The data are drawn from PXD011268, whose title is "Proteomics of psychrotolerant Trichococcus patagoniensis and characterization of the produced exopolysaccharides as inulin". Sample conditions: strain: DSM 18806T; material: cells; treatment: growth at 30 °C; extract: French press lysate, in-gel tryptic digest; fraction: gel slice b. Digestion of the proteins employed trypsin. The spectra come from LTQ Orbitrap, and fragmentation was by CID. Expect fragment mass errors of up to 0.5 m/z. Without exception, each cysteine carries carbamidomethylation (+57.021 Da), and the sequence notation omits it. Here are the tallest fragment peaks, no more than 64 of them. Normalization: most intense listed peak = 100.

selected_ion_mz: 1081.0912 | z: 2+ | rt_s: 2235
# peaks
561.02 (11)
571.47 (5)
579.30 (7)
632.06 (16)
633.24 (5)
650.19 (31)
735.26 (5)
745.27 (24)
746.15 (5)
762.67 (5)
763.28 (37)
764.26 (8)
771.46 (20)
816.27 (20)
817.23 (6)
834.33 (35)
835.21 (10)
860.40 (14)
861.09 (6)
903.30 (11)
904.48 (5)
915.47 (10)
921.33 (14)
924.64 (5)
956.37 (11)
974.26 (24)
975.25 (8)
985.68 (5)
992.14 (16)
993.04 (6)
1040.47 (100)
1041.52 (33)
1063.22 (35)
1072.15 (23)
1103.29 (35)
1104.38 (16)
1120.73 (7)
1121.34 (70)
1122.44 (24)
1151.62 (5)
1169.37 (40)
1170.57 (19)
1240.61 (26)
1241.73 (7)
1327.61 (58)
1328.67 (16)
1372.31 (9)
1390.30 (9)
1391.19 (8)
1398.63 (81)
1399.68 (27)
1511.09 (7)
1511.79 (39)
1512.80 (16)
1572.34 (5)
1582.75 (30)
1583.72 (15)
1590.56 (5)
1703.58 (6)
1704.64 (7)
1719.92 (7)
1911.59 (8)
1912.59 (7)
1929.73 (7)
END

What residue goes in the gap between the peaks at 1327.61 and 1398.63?
The step is 71.02; alanine (A) has residue mass 71.04 and matches it.

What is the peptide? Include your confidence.
#1 EAIQHAIASAEPGDTVILLGR | 0.99

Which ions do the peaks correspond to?
y5+ (571.47) | y7+ (771.46) | y10+ (1040.47) | y11+ (1169.37) | y12+ (1240.61) | y13+ (1327.61) | y14+ (1398.63) | y15+ (1511.79) | y16+ (1582.75) | y17+ (1719.92) | y17++ (860.40) | y18++ (924.64) | b5+ (579.30) | b6+ (650.19) | b7+ (763.28) | b8+ (834.33) | b9+ (921.33) | b11+ (1121.34) | b16+ (1590.56) | y11-H2O+ (1151.62) | y18-H2O++ (915.47) | b6-H2O+ (632.06) | b7-H2O+ (745.27) | b8-H2O+ (816.27) | b9-H2O+ (903.30) | a7+ (735.26) | b5-H2O+ or b11++ (561.02) | precursor-H2O++ (1072.15) | b7-H2O+ isotope (746.15) | b7+ isotope (764.26) | b8+ isotope (835.21) | y10+ isotope (1041.52) | b11+ isotope (1122.44) | y11+ isotope (1170.57) | y12+ isotope (1241.73) | y13+ isotope (1328.67) | y14+ isotope (1399.68) | y15+ isotope (1512.80) | y16+ isotope (1583.72)